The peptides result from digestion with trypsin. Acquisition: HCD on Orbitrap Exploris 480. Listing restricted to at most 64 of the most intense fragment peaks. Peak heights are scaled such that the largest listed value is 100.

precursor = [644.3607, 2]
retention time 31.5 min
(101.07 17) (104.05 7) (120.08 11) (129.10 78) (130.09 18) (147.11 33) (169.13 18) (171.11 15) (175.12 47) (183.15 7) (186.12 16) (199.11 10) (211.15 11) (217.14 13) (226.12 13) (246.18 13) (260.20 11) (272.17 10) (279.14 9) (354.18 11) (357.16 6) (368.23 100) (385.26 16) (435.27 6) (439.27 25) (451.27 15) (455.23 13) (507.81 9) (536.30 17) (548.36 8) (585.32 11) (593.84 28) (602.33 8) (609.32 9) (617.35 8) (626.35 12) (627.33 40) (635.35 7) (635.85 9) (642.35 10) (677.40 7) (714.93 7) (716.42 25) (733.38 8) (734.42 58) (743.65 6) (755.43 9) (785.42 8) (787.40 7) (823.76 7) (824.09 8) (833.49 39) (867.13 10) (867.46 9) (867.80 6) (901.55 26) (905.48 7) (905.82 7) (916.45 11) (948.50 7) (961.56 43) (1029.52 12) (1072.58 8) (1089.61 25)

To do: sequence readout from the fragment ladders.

The precursor at m/z 644.3607, charge 2+, has a neutral mass of 1286.707 Da.

The y series goes from the C-terminus, and its starting value is water plus a proton (19.018):
y1 175.12: +156.10 = R
y3 435.27: +260.15 = possibly F + L/I
y4 548.36: +113.09 = L/I
y5 677.40: +129.04 = E
y6 734.42: +57.02 = G
y7 833.49: +99.07 = V
y8 961.56: +128.07 = Q
y9 1089.61: +128.05 = Q
The last y ion falls 198.10 short of MH+, which corresponds to possibly P + T

The b series goes from the N-terminus, and its starting value is a proton (1.007):
b2 199.11: +198.10 = possibly P + T
b4 455.23: +256.12 = tentatively Q + Q

Putting the steps together: (198.10 Da)QQVGEL(260.15 Da)R. This is not a full sequence. L stands for leucine or isoleucine, which have the same mass.

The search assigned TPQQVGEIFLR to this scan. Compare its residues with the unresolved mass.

Gap 198.10 -> TP (198.100)
Gap 260.15 -> FL (260.152)
Whole peptide: calculated 1286.698 Da, measured 1286.707.

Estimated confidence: 99%
Explained peaks:
101.07: Imm-Q
120.08: Imm-F
171.11: a2
175.12: y1
199.11: b2
354.18: int. PQQ
435.27: y3
455.23: b4
536.30: y9-H2O^2
548.36: y4
585.32: y10-NH3^2
593.84: y10^2
635.35: precursor-H2O^2
635.85: precursor-NH3^2
677.40: y5
734.42: y6
833.49: y7
961.56: y8
1072.58: y9-NH3
1089.61: y9